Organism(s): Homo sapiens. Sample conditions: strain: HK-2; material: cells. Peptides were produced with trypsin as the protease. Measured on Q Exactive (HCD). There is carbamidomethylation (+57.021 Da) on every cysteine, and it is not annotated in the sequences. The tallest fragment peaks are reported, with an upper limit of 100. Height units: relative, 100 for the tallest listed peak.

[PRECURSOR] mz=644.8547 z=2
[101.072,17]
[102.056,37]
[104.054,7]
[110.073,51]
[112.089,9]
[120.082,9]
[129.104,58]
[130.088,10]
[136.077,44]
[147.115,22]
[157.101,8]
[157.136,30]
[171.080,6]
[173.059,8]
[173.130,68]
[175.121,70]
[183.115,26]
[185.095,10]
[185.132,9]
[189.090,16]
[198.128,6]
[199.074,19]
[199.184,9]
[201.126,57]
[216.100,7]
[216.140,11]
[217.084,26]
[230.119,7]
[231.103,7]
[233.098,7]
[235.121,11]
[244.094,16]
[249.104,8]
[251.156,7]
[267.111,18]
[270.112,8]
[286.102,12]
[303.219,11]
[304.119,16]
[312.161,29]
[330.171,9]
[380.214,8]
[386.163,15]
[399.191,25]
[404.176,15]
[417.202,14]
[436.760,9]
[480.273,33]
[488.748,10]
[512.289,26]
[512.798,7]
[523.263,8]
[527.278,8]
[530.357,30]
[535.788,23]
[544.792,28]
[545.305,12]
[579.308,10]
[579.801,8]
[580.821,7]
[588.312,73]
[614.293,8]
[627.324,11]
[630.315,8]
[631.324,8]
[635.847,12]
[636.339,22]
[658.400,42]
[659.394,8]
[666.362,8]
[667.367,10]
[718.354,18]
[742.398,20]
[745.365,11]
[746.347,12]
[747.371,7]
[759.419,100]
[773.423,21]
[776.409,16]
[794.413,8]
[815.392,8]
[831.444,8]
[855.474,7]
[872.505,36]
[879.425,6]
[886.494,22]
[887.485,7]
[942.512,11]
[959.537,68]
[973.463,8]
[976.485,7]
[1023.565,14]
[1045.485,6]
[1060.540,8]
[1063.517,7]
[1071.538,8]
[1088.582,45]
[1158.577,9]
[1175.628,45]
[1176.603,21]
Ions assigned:
147.12,y1 +K
303.22,y2 +R
759.42,y7
380.21,y7^2
872.51,y8 +I
436.76,y8^2
1088.58,y10 +TD
544.79,y10^2
201.13,b2 +TV
417.20,b4 +TD
129.10,y1-H2O
130.09,y1-NH3
742.40,y7-NH3
855.47,y8-NH3
1071.54,y10-NH3
535.79,y10-H2O^2
183.12,b2-H2O
399.19,b4-H2O
173.13,a2
635.85,parent-H2O^2
636.34,parent-NH3^2
312.16,internal TDI-H2O
330.17,internal TDI
101.07,immonium Q
112.09,immonium R-NH3
Top hit: TVTDIQGGDVRK
Chance of being right: 0.90
Calculated monoisotopic mass: 1287.6783 Da
Cleavages seen: 5 of 11
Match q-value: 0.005
Source protein: Xin actin-binding repeat-containing protein 2 (XIRP2, A4UGR9)
Taxon: Homo sapiens